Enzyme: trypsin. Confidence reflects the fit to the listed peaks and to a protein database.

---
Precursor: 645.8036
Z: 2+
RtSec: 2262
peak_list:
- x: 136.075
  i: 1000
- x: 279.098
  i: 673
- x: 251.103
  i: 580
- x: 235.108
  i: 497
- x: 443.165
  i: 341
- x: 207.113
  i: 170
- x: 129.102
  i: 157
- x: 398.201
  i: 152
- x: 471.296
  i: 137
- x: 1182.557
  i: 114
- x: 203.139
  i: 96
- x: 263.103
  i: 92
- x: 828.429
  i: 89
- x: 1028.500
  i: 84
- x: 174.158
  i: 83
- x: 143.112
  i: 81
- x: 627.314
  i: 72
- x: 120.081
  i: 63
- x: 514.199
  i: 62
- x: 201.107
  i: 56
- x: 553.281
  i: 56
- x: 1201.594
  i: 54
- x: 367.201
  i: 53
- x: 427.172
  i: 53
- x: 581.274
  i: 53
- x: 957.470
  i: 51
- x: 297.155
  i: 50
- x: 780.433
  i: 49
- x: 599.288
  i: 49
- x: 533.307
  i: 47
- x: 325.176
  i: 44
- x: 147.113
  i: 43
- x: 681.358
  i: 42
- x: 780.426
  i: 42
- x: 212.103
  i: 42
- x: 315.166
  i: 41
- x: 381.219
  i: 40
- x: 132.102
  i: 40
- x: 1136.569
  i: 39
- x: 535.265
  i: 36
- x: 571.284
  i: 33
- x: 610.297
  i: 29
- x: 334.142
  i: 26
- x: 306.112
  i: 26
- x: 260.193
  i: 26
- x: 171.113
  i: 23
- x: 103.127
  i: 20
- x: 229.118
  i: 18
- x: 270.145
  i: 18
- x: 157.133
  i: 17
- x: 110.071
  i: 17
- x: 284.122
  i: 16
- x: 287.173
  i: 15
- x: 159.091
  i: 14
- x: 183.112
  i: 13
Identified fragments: Imm-Y = 136.075 | a2 = 235.108 | y1-H2O = 129.102 | b2 = 263.103 | y7 = 828.429 | y9 = 1028.500 | Imm-F = 120.081 | y8 = 957.470 | y1 = 147.113 | y6 = 681.358 | y3 = 381.219 | b3 = 334.142
Putative IDs:
- DFAEFNSVYAK (0.99)
Modified residues: none
Monoisotopic mass: 1289.5928 Da
Share of listed intensity explained: 37%
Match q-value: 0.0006
Residues the ladder does not order: D1-F2, N6-V8, Y9-A10